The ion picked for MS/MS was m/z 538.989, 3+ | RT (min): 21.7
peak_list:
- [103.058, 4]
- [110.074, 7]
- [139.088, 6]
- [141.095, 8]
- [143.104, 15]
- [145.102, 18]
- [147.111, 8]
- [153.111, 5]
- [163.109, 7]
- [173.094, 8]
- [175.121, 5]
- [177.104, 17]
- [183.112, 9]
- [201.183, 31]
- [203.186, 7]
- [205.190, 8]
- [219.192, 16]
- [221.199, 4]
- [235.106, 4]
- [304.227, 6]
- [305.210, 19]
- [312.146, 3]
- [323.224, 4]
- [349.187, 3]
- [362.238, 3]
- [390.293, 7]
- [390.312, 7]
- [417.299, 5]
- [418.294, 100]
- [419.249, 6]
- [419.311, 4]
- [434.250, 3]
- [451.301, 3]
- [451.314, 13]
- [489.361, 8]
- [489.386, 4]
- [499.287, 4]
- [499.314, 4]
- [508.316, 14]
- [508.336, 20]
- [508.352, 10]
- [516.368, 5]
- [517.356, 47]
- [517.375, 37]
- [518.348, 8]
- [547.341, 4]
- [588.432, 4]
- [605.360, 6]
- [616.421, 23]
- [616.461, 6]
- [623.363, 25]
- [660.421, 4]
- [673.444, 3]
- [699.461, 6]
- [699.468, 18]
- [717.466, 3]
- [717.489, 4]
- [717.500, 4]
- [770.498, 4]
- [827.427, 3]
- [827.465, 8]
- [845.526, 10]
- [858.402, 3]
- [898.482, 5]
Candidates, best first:
1. [+304.2054]-LVVTAGFDGK[+304.2054]: confident, 99%
Mods: an iTRAQ 8-plex tag on the N-terminus and an iTRAQ 8-plex tag on K10 | Formula: C60[13C]14H123N17[15N]2O20 | Theoretical neutral mass: 1613.9602 Da | Explained intensity: 47% | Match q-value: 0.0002 | Observed mass: 1613.945 Da | Order not shown by the fragments: none
Marked peaks: y(1) at 451.314 | y(2) at 508.336 | y(3) at 623.363 | y(5) at 827.465 | y(6) at 898.482 | b(1) at 418.294 | b(2) at 517.356 | b(3) at 616.421 | b(4) at 717.489 | b(6) at 845.526 | y(3)-H2O at 605.360 | b(4)-H2O at 699.468 | b(5)-H2O at 770.498 | a(1) at 390.293 | a(2) at 489.361 | a(3) at 588.432 | whole tag at 305.210

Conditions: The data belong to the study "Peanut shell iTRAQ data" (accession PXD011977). The biological material was derived from Arachis hypogaea. The sample: run type: fraction series; material: shell; extract: high-pH reversed-phase peptide fraction; itraq channels: mixed treatment conditions. Enzyme used for proteolysis: trypsin. The mass spectrometer was TripleTOF 5600.